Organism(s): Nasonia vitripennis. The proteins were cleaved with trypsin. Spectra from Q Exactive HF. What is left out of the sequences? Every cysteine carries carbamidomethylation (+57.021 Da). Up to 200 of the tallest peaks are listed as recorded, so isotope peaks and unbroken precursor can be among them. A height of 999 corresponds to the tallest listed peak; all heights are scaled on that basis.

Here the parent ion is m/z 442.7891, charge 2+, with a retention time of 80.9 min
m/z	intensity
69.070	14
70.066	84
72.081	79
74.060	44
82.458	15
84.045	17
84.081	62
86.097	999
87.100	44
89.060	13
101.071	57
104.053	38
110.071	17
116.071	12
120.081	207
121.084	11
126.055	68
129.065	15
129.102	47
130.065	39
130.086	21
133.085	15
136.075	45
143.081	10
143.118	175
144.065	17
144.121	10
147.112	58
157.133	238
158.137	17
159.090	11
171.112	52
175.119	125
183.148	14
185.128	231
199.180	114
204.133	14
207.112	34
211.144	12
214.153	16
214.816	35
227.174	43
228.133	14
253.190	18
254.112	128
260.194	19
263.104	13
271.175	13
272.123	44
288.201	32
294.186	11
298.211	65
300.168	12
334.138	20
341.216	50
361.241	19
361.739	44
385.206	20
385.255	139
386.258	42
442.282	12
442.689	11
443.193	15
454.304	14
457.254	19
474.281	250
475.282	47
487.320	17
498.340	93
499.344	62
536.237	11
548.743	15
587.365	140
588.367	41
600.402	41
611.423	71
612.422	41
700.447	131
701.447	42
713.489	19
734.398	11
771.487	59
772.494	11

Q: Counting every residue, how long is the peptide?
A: The peptide is 7 residues long.

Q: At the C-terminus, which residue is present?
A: Arginine [R].

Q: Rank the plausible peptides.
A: LALIWLR
Reliability: 0.99
Also possible: none found

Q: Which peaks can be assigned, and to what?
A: y1 at 175.119 | y2 at 288.201 | y3 at 474.281 | y4 at 587.365 | y4^2 at 294.186 | y5 at 700.447 | y6 at 771.487 | b2 at 185.128 | b3 at 298.211 | y2-NH3 at 271.175 | y3-NH3 at 457.254 | a2 at 157.133 | int(LI-CO) at 199.180 | int(LI) at 227.174 | int(IW) at 300.168 | Imm-L/I at 86.097 | Imm-W at 159.090 | Imm-L/I 13C at 87.100 | a2 13C at 158.137 | y3 13C at 475.282 | y4 13C at 588.367 | y5 13C at 701.447 | y6 13C at 772.494

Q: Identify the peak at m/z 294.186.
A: m/z 294.186 is due to y4^2, that is, the last 4 residues (IWLR), charge 2+.